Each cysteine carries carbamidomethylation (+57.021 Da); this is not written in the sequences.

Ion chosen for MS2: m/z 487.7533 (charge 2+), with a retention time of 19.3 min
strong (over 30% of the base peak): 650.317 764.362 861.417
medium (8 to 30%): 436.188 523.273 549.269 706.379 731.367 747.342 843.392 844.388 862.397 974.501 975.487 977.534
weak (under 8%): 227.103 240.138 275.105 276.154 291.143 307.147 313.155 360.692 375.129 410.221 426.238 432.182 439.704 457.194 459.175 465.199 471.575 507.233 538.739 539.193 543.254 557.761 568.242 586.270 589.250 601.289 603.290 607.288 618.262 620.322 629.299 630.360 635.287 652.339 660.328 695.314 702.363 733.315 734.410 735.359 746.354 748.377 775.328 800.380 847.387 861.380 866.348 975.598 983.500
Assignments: 276.15 -> y2 +EK, 436.19 -> y3 +C, 549.27 -> y4 +I, 650.32 -> y5 +T, 764.36 -> y6 +N, 861.42 -> y7 +P, 426.24 -> b4, 746.35 -> y6-18, 747.34 -> y6-17, 843.39 -> y7-18, 844.39 -> y7-17, 974.50 -> p, 586.27 -> int(PNTIC)
Proposed sequence: LPNTICEK
Match probability: 99%
Modifications: only the fixed ones; Precursor error: +1.8 ppm; Matched intensity: 54%; Bonds covered: 6 of 7

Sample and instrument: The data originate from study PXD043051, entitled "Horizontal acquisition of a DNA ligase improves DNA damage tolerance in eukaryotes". Species sampled: Adineta vaga. Conditions of this sample: material: whole animal soluble protein extract. Digestion protease: trypsin. What were the spectra measured on? timsTOF Pro.